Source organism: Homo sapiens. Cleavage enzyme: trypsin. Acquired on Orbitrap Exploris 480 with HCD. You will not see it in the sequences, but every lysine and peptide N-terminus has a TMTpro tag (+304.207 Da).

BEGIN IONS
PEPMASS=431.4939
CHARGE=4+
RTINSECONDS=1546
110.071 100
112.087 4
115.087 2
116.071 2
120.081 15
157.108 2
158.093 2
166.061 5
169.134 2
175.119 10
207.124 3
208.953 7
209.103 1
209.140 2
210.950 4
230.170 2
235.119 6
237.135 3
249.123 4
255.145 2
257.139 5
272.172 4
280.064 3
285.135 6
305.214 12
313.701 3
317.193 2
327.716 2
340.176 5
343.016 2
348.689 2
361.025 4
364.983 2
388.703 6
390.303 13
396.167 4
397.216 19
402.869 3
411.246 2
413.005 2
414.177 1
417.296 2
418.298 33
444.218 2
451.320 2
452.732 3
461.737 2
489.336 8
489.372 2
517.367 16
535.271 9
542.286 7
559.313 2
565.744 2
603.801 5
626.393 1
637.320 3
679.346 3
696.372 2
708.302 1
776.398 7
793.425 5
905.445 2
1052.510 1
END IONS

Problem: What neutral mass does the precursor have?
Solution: Using (m/z − 1.00728) × 4, the mass is 1721.946 Da.

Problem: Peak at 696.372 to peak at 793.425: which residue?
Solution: gap=97.053; residue=proline (P); residue mass=97.053

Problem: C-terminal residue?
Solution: Residue: arginine (R).

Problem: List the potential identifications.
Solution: LVHFEPHMRPR (confidence 0.99)

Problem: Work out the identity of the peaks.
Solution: 110.071 immonium H, 112.087 immonium R-NH3, 120.081 immonium F, 157.108 y1-H2O, 158.093 y1-NH3, 175.119 y1, 207.124 int PH-CO, 209.140 int VH-CO, 235.119 int PH, 237.135 int VH, 255.145 y2-NH3, 257.139 int HF-CO, 272.172 y2, 285.135 int HF, 305.214 intact tag, 327.716 b3++, 340.176 y5-NH3++, 348.689 y5++, 388.703 y6-NH3++, 390.303 a1, 396.167 int HFE-H2O, 397.216 y6++, 402.869 y9+++, 411.246 y3-NH3, 414.177 int HFE, 418.298 b1, 452.732 y7-H2O++, 461.737 y7++, 489.372 a2, 517.367 b2, 535.271 y8++, 542.286 y4-NH3, 559.313 y4, 603.801 y9++, 679.346 y5-NH3, 696.372 y5, 776.398 y6-NH3, 793.425 y6, 905.445 y7-NH3, 1052.510 y8-NH3

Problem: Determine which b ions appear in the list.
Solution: b1, b2 and b3.

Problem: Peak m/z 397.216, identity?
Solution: The peak at m/z 397.216 is the ion y6++, which here means the last 6 residues (PHMRPR), charge 2+.